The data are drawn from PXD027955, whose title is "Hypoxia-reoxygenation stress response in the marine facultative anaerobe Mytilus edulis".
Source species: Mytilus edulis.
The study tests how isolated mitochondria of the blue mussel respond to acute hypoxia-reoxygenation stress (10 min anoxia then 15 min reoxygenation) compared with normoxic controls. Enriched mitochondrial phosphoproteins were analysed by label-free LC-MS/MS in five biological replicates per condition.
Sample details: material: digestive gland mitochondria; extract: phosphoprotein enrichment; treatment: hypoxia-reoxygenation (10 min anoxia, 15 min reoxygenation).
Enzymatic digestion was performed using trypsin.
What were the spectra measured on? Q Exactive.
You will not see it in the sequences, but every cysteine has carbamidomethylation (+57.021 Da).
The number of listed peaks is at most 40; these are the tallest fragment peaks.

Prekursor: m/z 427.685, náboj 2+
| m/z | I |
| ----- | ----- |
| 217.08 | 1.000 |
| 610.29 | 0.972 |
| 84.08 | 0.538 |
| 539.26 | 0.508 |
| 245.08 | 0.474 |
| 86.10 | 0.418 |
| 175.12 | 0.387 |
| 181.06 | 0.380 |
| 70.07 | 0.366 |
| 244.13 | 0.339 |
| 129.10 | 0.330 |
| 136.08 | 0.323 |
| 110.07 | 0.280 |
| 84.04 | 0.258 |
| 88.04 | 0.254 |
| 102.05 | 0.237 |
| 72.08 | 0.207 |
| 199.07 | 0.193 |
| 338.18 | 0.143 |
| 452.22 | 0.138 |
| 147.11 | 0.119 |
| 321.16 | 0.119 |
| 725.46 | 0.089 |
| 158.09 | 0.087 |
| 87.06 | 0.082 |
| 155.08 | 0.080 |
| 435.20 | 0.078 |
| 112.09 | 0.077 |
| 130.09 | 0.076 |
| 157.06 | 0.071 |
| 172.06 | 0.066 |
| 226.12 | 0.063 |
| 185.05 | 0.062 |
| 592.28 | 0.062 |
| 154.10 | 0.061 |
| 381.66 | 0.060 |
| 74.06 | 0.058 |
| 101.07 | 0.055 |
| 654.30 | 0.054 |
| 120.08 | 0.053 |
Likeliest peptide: DEASNYR, near certain
PTMs: none; Elemental formula: C34H51N11O15; Calculated mass: 853.3566 Da; Protein match: Proteasome subunit alpha type (MEDL_35177, A0A8S3STA3); Protein's organism: Mytilus edulis; Observed mass: 853.355 Da; Stretches of unproven order: D1-E2
Fragment assignments:
| m/z | ion |
|---|---|
| 175.12 | y1 |
| 338.18 | y2 |
| 452.22 | y3 |
| 539.26 | y4 |
| 610.29 | y5 |
| 245.08 | b2 |
| 158.09 | y1-NH3 |
| 321.16 | y2-NH3 |
| 435.20 | y3-NH3 |
| 592.28 | y5-H2O |
| 88.04 | a1 |
| 217.08 | a2 |
| 84.04 | imm E-H2O |
| 87.06 | imm N |
| 102.05 | imm E |
| 112.09 | imm R-NH3 |
| 136.08 | imm Y |